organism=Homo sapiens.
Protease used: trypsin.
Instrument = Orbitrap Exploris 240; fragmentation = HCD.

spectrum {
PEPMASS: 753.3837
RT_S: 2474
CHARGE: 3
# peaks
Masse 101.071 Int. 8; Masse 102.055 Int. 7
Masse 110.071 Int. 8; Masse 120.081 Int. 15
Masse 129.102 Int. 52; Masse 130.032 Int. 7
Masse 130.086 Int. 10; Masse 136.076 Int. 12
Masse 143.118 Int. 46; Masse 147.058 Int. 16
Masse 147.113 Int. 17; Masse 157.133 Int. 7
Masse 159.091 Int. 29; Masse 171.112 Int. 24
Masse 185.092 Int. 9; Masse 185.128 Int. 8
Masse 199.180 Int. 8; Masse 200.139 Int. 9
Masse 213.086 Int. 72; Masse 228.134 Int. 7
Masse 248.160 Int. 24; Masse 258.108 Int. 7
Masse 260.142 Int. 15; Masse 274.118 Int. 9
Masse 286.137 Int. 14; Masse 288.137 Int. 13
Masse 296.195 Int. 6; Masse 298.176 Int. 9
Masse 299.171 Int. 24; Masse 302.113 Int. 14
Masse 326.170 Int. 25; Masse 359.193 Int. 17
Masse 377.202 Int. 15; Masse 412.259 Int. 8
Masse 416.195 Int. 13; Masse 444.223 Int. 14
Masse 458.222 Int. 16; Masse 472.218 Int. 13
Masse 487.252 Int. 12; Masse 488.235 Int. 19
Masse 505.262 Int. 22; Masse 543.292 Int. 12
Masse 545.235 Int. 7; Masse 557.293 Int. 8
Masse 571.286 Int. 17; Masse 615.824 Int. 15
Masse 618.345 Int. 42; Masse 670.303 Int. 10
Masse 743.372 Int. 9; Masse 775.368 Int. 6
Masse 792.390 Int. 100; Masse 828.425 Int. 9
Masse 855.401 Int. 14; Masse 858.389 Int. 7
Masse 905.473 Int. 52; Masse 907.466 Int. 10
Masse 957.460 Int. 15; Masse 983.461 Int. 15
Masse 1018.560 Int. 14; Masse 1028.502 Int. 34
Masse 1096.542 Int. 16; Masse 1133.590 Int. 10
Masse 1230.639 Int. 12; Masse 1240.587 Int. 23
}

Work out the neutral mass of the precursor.
Evaluating 3 × (m/z − 1.00728) gives 2257.129 Da.

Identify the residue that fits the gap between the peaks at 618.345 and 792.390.
The spacing of 174.045 matches cysteine (C) with propionamide, whose residue mass is 174.046.

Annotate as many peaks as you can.
147.11	y1
248.16	y2
377.20	y3
505.26	y4
618.35	y5
792.39	y6
905.47	y7
1018.56	y8
1133.59	y9
1230.64	y10
615.82	y10(2+)
171.11	b2
286.14	b3
472.22	b4
571.29	b5
828.43	b7
957.46	b8
1028.50	b9
1240.59	b11
129.10	y1-H2O
130.09	y1-NH3
359.19	y3-H2O
487.25	y4-H2O
488.24	y4-NH3
775.37	y6-NH3
143.12	a2
444.22	a4
543.29	a5
185.09	internal PD-CO
213.09	internal PD
258.11	internal QE
260.14	internal LC[+71.0371]-CO
274.12	internal DW-CO
288.14	internal LC[+71.0371]
302.11	internal DW
326.17	internal PDI
416.20	internal C[+71.0371]LQ
458.22	internal KEEA
545.24	internal C[+71.0371]LQE
101.07	Imm-Q
102.06	Imm-E
159.09	Imm-W

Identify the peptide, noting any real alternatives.
1. GLDWVKEEAPDILC[+71.0371]LQETK [good]

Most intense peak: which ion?
m/z 792.390 is y6: the last 6 residues (CLQETK), charge 1+.